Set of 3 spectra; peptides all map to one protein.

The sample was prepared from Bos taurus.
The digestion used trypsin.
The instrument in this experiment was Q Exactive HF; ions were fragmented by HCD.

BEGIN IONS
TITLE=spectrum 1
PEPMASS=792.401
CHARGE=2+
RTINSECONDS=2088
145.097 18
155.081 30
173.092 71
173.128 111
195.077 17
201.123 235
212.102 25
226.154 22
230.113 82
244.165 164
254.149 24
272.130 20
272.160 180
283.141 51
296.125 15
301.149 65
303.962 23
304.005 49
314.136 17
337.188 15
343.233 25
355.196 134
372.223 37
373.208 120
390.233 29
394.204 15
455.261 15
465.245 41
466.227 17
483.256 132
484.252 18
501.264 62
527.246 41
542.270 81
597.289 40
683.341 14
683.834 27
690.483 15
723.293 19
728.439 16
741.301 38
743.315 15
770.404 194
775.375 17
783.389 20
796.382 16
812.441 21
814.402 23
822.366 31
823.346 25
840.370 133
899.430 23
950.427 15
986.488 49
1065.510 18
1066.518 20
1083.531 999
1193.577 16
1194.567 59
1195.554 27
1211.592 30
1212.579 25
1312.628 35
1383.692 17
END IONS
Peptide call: SLATQPSEPNSEVPK (99%)
Annotation: y2 = 244.17; y3 = 343.23; y7 = 770.40; y9 = 986.49; y10 = 1083.53; y10++ = 542.27; y11 = 1211.59; y12 = 1312.63; b2 = 201.12; b3 = 272.16; b4 = 373.21; b5 = 501.26; b8 = 814.40; y2-H2O = 226.15; y10-H2O = 1065.51; y11-H2O = 1193.58; y11-NH3 = 1194.57; y11-H2O++ = 597.29; y13-H2O++ = 683.34; y13-NH3++ = 683.83; b3-H2O = 254.15; b4-H2O = 355.20; b5-H2O = 483.26; b8-H2O = 796.38; a2 = 173.13; precursor-H2O++ = 783.39; int AT-CO = 145.10; int AT-H2O = 155.08; int AT = 173.09; int PN = 212.10; int TQ = 230.11; int ATQ-H2O = 283.14; int PSE-H2O = 296.13; int ATQ = 301.15; int PSE = 314.14; int PNSEV = 527.25; y10-H2O isotope = 1066.52

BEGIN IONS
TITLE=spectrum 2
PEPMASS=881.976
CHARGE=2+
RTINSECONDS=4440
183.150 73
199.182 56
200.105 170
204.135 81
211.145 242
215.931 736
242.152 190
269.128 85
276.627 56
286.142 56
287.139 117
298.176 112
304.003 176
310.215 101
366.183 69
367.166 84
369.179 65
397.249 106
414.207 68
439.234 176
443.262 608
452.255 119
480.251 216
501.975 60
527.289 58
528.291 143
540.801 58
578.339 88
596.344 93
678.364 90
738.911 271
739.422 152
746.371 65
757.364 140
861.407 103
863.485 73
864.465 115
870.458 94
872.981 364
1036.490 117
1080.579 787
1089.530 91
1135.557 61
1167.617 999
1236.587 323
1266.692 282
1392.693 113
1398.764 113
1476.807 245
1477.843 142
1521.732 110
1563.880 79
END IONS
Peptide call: QASPLVSPLLNDQAGPR (99%)
Annotation: y5 = 528.29; y7 = 757.36; y8 = 870.46; y10 = 1080.58; y10++ = 540.80; y11 = 1167.62; y12 = 1266.69; y14 = 1476.81; y14++ = 738.91; y15 = 1563.88; b2 = 200.11; b3 = 287.14; b6 = 596.34; b3-H2O = 269.13; b4-H2O = 366.18; b4-NH3 = 367.17; b5-NH3 = 480.25; b6-H2O = 578.34; precursor-H2O++ = 872.98; int PL-CO = 183.15; int PL = 211.15; int SPL = 298.18; int PLV = 310.22; int SPLV = 397.25

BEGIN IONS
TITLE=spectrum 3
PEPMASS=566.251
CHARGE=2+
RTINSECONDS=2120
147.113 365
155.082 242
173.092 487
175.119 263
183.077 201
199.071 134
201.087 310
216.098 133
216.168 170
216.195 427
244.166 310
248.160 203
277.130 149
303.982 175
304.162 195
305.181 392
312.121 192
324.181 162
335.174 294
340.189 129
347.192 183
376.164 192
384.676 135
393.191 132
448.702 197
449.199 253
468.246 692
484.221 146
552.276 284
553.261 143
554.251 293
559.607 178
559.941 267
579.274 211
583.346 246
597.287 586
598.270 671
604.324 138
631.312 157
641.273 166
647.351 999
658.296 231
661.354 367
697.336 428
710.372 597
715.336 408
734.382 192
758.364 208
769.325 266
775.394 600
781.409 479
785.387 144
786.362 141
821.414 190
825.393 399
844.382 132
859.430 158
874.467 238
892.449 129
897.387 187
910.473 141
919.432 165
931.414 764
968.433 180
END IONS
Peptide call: AESEYTFER (99%)
Annotation: y1 = 175.12; y2 = 304.16; y4 = 552.28; y5 = 715.34; y6 = 844.38; y7 = 931.41; b2 = 201.09; b2-H2O = 183.08; a2 = 173.09
Probable second peptide in the scan: QGTFHSQQALEYGTK [z=3] - y1 = 147.11; y2 = 248.16; y3 = 305.18; y4 = 468.25; y5 = 597.29; b6 = 658.30; y6 = 710.37; y7 = 781.41

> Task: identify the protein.
FERM, ARHGEF and pleckstrin domain-containing protein 1 (FARP1, A0ABI0P3S2).

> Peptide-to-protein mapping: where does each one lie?
SLATQPSEPNSEVPK (373-387), QASPLVSPLLNDQAGPR (509-525), AESEYTFER (1030-1038).

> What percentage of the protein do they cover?
41 of the 1064 residues, or 4%.